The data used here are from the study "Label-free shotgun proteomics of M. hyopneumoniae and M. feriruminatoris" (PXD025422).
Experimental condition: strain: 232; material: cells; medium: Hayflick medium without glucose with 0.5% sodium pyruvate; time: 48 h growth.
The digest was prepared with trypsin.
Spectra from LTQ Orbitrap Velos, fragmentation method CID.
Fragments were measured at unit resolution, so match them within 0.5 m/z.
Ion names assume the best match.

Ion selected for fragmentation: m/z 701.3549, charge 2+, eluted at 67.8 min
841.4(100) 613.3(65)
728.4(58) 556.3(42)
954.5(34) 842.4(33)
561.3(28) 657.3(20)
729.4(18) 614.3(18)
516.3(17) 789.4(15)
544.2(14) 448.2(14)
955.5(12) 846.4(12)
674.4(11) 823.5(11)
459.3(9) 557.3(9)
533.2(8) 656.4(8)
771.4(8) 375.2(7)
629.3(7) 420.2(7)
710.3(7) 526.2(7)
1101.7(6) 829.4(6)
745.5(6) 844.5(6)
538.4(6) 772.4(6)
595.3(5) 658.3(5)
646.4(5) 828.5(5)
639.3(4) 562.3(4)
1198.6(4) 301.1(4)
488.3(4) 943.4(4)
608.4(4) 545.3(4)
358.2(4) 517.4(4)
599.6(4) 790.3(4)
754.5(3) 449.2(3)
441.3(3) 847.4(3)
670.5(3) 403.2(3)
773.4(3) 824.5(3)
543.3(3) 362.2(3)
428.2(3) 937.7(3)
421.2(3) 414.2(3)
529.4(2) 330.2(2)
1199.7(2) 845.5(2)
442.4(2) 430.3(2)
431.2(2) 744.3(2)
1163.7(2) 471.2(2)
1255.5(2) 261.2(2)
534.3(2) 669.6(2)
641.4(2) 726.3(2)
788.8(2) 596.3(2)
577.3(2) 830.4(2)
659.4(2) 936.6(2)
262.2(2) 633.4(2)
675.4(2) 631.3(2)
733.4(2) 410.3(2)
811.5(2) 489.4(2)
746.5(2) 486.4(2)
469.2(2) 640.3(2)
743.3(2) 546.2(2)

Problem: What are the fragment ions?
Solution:
841.4: y9
613.3: y7
728.4: y8
556.3: y6
954.5: y10
842.4: y9 13C
561.3: b5
657.3: b6-NH3
729.4: y8 13C
614.3: y7 13C
789.4: b7
544.2: b5-NH3
448.2: b4
955.5: y10 13C
846.4: b8
674.4: b6
823.5: y9-H2O
459.3: y5
557.3: y6 13C
533.2: a5
656.4: b6-H2O
771.4: b7-H2O
420.2: a4
710.3: y8-H2O
1101.7: y11
829.4: b8-NH3
595.3: y7-H2O
658.3: b6-NH3 13C
646.4: a6
828.5: b8-H2O
562.3: b5 13C
301.1: b3
943.4: b9
545.3: b5-NH3 13C
790.3: b7 13C
449.2: b4 13C
441.3: y5-H2O
847.4: b8 13C
543.3: b5-H2O
362.2: y4
830.4: b8-NH3 13C
675.4: b6 13C

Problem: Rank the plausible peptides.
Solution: GENFILDGPPGTGK
Estimated probability: 0.99

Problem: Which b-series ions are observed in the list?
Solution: b3, b4, b5, b6, b7, b8 and b9.

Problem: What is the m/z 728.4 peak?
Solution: It is y8 at m/z 728.4: the last 8 residues (DGPPGTGK), charge 1+.